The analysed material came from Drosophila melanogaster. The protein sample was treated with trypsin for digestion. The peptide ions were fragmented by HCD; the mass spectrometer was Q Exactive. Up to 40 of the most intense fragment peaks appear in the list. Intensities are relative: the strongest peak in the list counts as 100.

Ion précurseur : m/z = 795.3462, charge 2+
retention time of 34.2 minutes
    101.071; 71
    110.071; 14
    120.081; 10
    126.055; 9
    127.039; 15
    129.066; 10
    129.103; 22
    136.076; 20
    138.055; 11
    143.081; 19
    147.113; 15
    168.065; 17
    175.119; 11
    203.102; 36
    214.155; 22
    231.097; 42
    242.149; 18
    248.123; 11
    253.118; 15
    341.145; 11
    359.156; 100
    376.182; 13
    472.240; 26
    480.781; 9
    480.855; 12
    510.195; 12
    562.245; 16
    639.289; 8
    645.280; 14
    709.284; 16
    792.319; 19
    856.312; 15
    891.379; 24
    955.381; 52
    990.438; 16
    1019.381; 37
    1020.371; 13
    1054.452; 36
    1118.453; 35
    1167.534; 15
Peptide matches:
1) TEQIVYM[Oxidation]M[Oxidation]GENDK (99%)
Formula: C65H104N16O26S2
Precursor error: +1.8 ppm
Observed mass: 1588.678 Da
Fragment matches: y_1+ 147.113 | y_3+ 376.182 | y_5+ 562.245 | y_6+ 709.284 | y_7+ 856.312 | y_8+ 1019.381 | y_8++ 510.195 | y_9+ 1118.453 | b_2+ 231.097 | b_3+ 359.156 | b_4+ 472.240 | y_1-H2O+ 129.103 | y_6-CH4SO+ 645.280 | y_7-CH4SO+ 792.319 | y_8-CH4SO+ 955.381 | y_9-CH4SO+ 1054.452 | y_10-CH4SO+ 1167.534 | b_3-H2O+ 341.145 | a_2+ 203.102 | int. QI-CO 214.155 | int. QI 242.149 | Q immonium 101.071 | Y immonium 136.076